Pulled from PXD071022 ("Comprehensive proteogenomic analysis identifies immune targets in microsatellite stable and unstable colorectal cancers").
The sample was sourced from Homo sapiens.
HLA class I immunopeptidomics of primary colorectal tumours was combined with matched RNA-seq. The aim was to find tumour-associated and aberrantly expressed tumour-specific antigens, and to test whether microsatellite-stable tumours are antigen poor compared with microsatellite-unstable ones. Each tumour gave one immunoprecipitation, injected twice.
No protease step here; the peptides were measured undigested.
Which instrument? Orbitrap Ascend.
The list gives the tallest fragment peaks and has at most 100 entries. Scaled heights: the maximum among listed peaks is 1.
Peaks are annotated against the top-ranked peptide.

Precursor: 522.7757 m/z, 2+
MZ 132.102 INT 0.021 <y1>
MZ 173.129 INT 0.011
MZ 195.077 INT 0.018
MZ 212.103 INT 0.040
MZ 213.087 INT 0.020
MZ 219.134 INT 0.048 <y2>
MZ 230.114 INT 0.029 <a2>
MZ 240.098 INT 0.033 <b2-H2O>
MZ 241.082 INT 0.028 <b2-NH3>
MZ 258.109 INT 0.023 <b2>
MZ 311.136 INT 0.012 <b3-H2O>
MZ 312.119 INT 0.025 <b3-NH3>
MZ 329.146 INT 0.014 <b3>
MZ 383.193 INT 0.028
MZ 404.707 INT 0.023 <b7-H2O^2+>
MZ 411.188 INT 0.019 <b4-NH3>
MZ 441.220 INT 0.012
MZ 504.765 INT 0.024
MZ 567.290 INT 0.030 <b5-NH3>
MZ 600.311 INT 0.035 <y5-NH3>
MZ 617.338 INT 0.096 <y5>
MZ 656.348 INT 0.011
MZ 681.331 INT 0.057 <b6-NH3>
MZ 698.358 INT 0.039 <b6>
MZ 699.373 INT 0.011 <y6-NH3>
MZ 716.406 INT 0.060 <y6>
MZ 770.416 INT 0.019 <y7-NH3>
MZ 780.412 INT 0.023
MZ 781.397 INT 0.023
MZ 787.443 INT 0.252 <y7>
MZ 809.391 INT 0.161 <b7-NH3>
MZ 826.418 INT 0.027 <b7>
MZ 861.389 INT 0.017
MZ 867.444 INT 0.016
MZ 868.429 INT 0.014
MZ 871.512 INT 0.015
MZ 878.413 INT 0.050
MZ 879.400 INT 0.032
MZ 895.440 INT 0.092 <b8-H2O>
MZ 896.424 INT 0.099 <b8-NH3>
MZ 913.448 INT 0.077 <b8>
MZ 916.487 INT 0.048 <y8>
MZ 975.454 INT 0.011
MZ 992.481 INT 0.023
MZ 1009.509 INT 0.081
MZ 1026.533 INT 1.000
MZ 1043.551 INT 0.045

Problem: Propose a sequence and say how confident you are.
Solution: QEAVRNQSL
Reliability: confident, 99%

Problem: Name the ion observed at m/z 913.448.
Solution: Peak at m/z 913.448, assigned b8: the first 8 residues (QEAVRNQS), charge 1+.